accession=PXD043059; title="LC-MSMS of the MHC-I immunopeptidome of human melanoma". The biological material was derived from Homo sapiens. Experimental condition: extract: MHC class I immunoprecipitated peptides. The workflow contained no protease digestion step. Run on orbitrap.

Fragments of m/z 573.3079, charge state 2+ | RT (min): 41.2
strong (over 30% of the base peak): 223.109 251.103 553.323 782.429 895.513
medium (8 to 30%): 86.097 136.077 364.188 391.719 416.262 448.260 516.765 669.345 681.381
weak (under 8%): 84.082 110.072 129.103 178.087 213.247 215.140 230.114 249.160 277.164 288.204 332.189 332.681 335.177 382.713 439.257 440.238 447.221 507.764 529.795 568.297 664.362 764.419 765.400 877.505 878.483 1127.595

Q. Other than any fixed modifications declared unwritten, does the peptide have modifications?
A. No, none to report.

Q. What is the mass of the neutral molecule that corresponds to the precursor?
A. From (m/z − 1.00728) × 2 we get 1144.601 Da.

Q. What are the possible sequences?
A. {"SYLTQHQRI": "99%"}

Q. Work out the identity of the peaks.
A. 86.10 [imm(L/I)] | 110.07 [imm(H)] | 136.08 [imm(Y)] | 215.14 [internal LT] | 223.11 [a_2] | 230.11 [internal TQ] | 251.10 [b_2] | 277.16 [y_4^2] | 288.20 [y_2] | 332.68 [y_5-NH3^2] | 364.19 [b_3] | 382.71 [y_6-H2O^2] | 391.72 [y_6^2] | 416.26 [y_3] | 439.26 [y_7-H2O^2] | 447.22 [b_4-H2O] | 448.26 [y_7^2] | 507.76 [b_8^2] | 529.80 [y_8^2] | 553.32 [y_4] | 681.38 [y_5] | 764.42 [y_6-H2O] | 765.40 [y_6-NH3] | 782.43 [y_6] | 877.51 [y_7-H2O] | 878.48 [y_7-NH3] | 895.51 [y_7]

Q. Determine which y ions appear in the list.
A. y2, y3, y4, y5, y6, y7 and y8.

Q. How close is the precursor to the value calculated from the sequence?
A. The deviation from the calculated m/z of 573.3067 is +2.0 ppm.

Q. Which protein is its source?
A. Zinc finger protein 519 (ZNF519, Q8TB69), residues 333 to 341 (shared; other genes: 2).